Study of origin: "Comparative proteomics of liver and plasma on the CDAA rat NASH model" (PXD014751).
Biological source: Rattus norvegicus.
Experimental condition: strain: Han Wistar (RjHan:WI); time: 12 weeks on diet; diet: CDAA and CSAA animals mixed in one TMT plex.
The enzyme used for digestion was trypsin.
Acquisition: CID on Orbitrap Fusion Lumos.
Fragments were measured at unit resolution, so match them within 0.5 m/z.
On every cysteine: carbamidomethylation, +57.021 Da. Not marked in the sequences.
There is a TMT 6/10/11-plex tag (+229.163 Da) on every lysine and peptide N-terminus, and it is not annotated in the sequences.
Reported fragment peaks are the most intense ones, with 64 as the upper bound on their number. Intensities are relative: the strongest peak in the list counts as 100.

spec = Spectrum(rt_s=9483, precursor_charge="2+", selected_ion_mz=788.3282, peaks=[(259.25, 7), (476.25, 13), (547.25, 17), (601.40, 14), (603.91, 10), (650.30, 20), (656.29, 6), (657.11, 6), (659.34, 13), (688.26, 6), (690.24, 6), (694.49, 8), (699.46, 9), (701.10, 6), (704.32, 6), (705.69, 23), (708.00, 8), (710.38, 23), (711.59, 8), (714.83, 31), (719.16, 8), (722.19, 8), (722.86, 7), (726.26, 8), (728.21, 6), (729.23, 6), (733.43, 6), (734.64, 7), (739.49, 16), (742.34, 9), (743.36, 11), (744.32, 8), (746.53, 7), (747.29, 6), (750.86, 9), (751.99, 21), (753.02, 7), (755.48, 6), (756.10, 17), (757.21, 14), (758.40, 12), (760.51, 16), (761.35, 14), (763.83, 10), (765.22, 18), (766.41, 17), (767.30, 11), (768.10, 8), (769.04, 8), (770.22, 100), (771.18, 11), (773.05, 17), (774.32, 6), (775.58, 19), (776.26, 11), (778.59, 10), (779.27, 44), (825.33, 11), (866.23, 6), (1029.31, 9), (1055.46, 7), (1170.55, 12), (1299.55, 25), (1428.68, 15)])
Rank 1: FVAYDDDDEEE, very strong, 99%
Modifications: only the fixed ones; Molecular formula: C65[13C]4H95N12[15N]O29; Precursor error: -2.8 ppm; Matched intensity: 22%; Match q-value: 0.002; Measured neutral mass: 1574.642 Da; Cleavage: one end was not made by the enzyme; Residues whose order the peaks leave open: F1-V2
Ions assigned: 476.25 -> b2, 547.25 -> b3, 710.38 -> b4, 779.27 -> prec-H2O^2, 825.33 -> b5, 866.23 -> y7, 1029.31 -> y8, 1055.46 -> b7, 1170.55 -> b8, 1299.55 -> b9, 1428.68 -> b10